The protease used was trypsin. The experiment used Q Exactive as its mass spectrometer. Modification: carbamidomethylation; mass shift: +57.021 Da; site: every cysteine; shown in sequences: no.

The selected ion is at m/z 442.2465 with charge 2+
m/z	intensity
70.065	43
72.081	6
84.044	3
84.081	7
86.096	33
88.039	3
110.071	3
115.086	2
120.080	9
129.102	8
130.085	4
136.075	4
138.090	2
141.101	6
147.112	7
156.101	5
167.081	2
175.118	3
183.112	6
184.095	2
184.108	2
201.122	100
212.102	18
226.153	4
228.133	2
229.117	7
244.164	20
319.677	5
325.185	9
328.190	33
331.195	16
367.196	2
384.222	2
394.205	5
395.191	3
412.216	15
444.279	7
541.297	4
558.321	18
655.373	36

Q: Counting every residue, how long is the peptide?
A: The peptide is 8 residues long.

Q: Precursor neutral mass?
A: The value is 882.478 Da, the product of (m/z − 1.00728) and 2.

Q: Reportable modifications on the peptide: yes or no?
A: No modification to report.

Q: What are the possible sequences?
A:
1) DLPNISPK: 0.99

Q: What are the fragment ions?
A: 70.065 [imm. P]; 84.081 [imm. K-NH3]; 86.096 [imm. L/I]; 88.039 [a1]; 129.102 [y1-H2O]; 130.085 [y1-NH3]; 147.112 [y1]; 184.108 [int(PN-CO)]; 201.122 [a2]; 212.102 [int(PN)]; 226.153 [y2-H2O]; 228.133 [int(NI)]; 229.117 [b2]; 244.164 [y2]; 319.677 [y6-NH3++]; 325.185 [int(LPN)]; 328.190 [y6++]; 331.195 [y3]; 412.216 [int(PNIS)]; 444.279 [y4]; 541.297 [y5-NH3]; 558.321 [y5]; 655.373 [y6]

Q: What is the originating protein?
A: Proteasome subunit beta (MEDL_53670, A0A8S3UC60), residues 190 to 197.

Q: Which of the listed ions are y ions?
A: y1, y2, y3, y4, y5 and y6.

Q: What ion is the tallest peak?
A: Ion a2 is the peak at m/z 201.122: the first 2 residues (DL), charge 1+, minus CO.